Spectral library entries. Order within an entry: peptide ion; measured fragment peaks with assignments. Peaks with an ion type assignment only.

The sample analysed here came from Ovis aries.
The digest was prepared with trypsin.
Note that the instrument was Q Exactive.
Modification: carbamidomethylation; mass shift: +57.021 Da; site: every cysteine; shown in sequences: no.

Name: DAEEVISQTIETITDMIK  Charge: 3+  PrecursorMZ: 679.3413
1164.616, 25 <y10> | 1063.574, 21 <y9>
952.480, 12 <y17-NH3²⁺> | 950.489, 100 <y8>
932.479, 35 <y8-H2O> | 821.443, 54 <y7>
720.393, 20 <y6> | 657.312, 19 <b6>
607.311, 73 <y5> | 544.225, 56 <b5>
506.264, 16 <y4> | 445.156, 53 <b4>
391.238, 24 <y3> | 358.161, 14 <internal EEV>
348.124, 18 <internal TDM> | 316.113, 31 <b3>
260.198, 18 <y2> | 259.093, 31 <internal EE>
241.082, 12 <internal EE-H2O> | 229.118, 11 <internal EV>
216.098, 16 <internal SQ> | 215.139, 21 <internal TI>
201.124, 21 <internal IS> | 187.144, 20 <internal TI-CO>
187.071, 53 <b2> | 159.077, 57 <a2>
147.113, 24 <y1>
Match confidence: 0.99

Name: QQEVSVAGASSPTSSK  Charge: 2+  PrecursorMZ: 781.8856
1078.537, 73 <y12> | 991.509, 40 <y11>
940.430, 13 <b10-NH3> | 892.435, 59 <y10>
821.400, 100 <y9> | 693.341, 14 <y7>
606.315, 19 <y6> | 519.278, 93 <y5>
468.212, 18 <b4-NH3> | 386.168, 12 <b3>
369.141, 65 <b3-NH3> | 368.156, 11 <b3-H2O>
321.177, 33 <y3> | 240.098, 65 <b2-NH3>
239.114, 37 <b2-H2O> | 234.145, 12 <y2>
147.113, 32 <y1> | 129.103, 56 <y1-H2O>
Match confidence: 0.99